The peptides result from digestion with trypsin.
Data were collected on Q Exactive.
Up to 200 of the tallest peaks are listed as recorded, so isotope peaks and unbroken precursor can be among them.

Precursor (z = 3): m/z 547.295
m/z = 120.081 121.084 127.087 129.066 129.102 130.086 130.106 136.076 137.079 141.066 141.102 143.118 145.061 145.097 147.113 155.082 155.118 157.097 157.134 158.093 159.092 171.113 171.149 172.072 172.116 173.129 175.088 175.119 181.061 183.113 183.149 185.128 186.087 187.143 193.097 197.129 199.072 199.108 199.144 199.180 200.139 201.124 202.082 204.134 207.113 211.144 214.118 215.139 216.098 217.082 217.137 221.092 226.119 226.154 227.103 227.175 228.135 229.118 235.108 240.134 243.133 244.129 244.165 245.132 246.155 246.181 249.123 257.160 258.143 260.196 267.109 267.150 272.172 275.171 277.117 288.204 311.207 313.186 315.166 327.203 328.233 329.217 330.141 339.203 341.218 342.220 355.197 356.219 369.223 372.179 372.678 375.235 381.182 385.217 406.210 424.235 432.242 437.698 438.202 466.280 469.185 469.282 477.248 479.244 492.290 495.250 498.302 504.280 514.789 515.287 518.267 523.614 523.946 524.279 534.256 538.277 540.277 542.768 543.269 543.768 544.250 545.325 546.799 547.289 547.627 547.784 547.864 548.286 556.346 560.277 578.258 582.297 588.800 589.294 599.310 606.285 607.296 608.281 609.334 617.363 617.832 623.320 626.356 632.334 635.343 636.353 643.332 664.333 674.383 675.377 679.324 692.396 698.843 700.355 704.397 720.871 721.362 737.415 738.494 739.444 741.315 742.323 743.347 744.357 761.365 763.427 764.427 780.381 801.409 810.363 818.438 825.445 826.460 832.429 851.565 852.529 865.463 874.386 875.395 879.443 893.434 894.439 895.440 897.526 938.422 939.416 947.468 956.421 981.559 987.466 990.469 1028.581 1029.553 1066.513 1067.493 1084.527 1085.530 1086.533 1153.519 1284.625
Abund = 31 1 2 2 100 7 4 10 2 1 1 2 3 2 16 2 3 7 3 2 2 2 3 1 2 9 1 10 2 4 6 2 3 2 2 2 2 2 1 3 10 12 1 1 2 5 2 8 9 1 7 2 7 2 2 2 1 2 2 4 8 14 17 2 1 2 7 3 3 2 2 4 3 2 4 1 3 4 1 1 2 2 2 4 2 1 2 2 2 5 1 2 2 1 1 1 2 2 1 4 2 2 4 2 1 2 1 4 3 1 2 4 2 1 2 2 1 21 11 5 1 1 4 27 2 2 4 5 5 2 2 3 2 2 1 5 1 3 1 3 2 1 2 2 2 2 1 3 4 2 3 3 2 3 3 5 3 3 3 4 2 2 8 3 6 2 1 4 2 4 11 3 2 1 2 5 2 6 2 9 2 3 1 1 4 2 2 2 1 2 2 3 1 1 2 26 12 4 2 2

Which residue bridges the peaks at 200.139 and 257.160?
The distance between the peaks is 57.021, which fits the residue mass of glycine (G), 57.021.

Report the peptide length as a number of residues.
Residues: 15.

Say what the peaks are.
b3-H2O 2+ 120.081, y1-H2O 129.102, y1-NH3 130.086, y1-H2O isotope 130.106, y1 147.113, b2-NH3 183.113, b2 200.139, internal GVS-H2O 226.119, b3-NH3 240.134, internal GVS 244.129, internal GVS isotope 245.132, b3 257.160, y2-NH3 258.143, y2 275.171, b7 2+ 327.203, b4-NH3 339.203, y6 2+ 372.179, y6 2+ isotope 372.678, b8-NH3 2+ 375.235, y3 406.210, y7 2+ 437.698, y7 2+ isotope 438.202, internal MHEA 469.185, y4 477.248, internal PLMH 479.244, y14 3+ 523.614, y14 3+ isotope 523.946, y14 3+ 2nd isotope 524.279, y9-NH3 2+ 534.256, y9 2+ 542.768, y9 2+ isotope 543.269, y9 2+ 2nd isotope 543.768, parent 3+ 547.289, parent 3+ isotope 547.627, b6 556.346, y10 2+ 599.310, y5 606.285, internal PLMHE 608.281, b12 2+ 617.832, internal PLMHEA 679.324, y13 2+ 720.871, y6 743.347, y7 874.386, y7 isotope 875.395, b9 897.526, y8 987.466, y9-H2O 1066.513, y9-NH3 1067.493, y9 1084.527, y9 isotope 1085.530, y9 2nd isotope 1086.533

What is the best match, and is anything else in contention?
AKGVSIPLMHEAMQK, 0.99